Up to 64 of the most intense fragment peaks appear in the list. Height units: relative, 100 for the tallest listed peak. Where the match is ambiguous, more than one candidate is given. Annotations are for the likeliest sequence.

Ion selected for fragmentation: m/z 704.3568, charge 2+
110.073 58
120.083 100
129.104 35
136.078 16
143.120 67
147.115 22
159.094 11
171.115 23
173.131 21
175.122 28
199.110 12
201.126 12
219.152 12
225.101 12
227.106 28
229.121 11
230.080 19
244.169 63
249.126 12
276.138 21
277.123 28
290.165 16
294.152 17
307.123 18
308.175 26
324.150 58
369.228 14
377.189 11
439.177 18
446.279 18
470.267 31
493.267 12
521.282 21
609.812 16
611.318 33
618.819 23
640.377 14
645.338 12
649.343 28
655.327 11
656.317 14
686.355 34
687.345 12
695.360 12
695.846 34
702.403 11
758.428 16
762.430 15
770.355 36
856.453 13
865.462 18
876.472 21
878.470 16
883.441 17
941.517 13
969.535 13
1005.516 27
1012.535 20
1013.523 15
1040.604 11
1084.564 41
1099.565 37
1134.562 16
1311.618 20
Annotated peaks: 147.115 [y1 +K]; 244.169 [y2 +P]; 470.267 [y4 +PE]; 640.377 [y6 +GL]; 856.453 [y8 +TD]; 969.535 [y9 +I]; 1084.564 [y10 +D]; 611.318 [y11^2+ +H]; 324.150 [b2 +WH]; 439.177 [b3 +D]; 129.104 [y1-H2O]; 695.360 [p-H2O^2+]; 695.846 [p-NH3^2+]; 110.073 [imm H]; 159.094 [imm W]
Possible sequences:
- WHDITDGLPEPK	0.50
- WHDLTDGLPEPK	0.50
These differ only by I and L, which have the same mass.
Observed mass: 1406.699 Da
Likely co-fragmented peptide: GAFEENIQNLM[+15.9949]K [z=2] - 276.138 [b3]; 294.152 [y2]; 521.282 [y4]; 649.343 [y5]; 762.430 [y6]; 876.472 [y7]; 1005.516 [y8]; 1134.562 [y9]

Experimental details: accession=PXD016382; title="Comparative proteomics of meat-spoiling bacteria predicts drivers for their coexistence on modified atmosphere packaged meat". Experimental condition: material: bacterial cells; medium: meat simulation medium; time: exponential growth phase. Peptides were generated by digestion with trypsin. The fragmentation method was HCD, and the measurements were made on Q Exactive HF-X.